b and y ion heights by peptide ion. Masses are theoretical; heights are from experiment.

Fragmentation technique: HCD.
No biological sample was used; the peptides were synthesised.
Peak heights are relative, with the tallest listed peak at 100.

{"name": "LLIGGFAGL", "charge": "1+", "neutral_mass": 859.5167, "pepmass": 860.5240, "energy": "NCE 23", "mz": [189.123, 227.175, 260.160, 340.259, 397.281, 407.229, 454.302, 464.250, 521.272, 601.371, 634.356, 672.408, 729.429, 747.440], "I": [2, 8, 8, 3, 5, 10, 12, 13, 56, 62, 67, 100, 47, 8], "ion": ["y2", "b2", "y3", "b3", "b4", "y4", "b5", "y5", "y6", "b6", "y7", "b7", "b8", "y8"]}

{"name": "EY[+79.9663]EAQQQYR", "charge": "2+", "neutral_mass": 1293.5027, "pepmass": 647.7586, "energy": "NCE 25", "mz": [175.119, 338.182, 361.683, 373.080, 461.723, 466.241, 502.122, 573.159, 583.237, 594.299, 701.218, 722.358, 793.395, 829.276, 922.438, 957.335, 1120.398, 1165.467], "I": [25, 49, 1, 22, 2, 66, 16, 10, 2, 100, 6, 66, 57, 4, 41, 3, 2, 2], "ion": ["y1", "y2", "y5^2+", "b2", "y7^2+", "y3", "b3", "b4", "y8^2+", "y4", "b5", "y5", "y6", "b6", "y7", "b7", "b8", "y8"]}

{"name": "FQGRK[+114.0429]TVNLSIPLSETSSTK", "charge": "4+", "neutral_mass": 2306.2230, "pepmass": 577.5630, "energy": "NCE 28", "mz": [147.113, 248.160, 276.134, 335.193, 370.177, 415.895, 422.225, 475.245, 485.940, 523.272, 579.823, 623.339, 652.315, 679.881, 728.407, 731.395, 739.347, 852.431, 949.484], "I": [7, 4, 11, 4, 4, 2, 9, 94, 4, 34, 14, 47, 19, 49, 8, 5, 100, 21, 56], "ion": ["y1", "y2", "b2", "y3", "y7^2+", "b10^3+", "y4", "y9^2+", "b12^3+", "y5", "b9^2+", "b10^2+", "y6", "b11^2+", "b12^2+", "b5", "y7", "y8", "y9"]}

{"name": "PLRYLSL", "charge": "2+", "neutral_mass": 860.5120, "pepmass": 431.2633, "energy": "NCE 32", "mz": [132.102, 211.144, 219.134, 265.658, 322.200, 365.716, 367.245, 530.309, 643.393, 651.382, 730.425, 764.466], "I": [65, 7, 59, 18, 16, 16, 45, 43, 60, 57, 46, 100], "ion": ["y1", "b2", "y2", "b4^2+", "b5^2+", "b6^2+", "b3", "b4", "b5", "y5", "b6", "y6"]}

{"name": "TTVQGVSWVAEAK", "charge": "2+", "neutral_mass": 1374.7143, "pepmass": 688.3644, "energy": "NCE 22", "mz": [147.113, 203.103, 218.150, 302.171, 347.193, 418.230, 430.230, 487.251, 517.298, 537.783, 586.320, 587.317, 637.841, 673.352, 703.377, 790.409, 859.431, 889.478, 946.499, 958.499, 1029.536, 1074.558, 1158.579, 1173.626, 1229.616], "I": [6, 26, 11, 9, 8, 18, 28, 9, 8, 27, 14, 68, 5, 4, 17, 63, 2, 16, 100, 5, 3, 66, 4, 25, 3], "ion": ["y1", "b2", "y2", "b3", "y3", "y4", "b4", "b5", "y5", "y10^2+", "b6", "y11^2+", "y12^2+", "b7", "y6", "y7", "b8", "y8", "y9", "b9", "b10", "y10", "b11", "y11", "b12"]}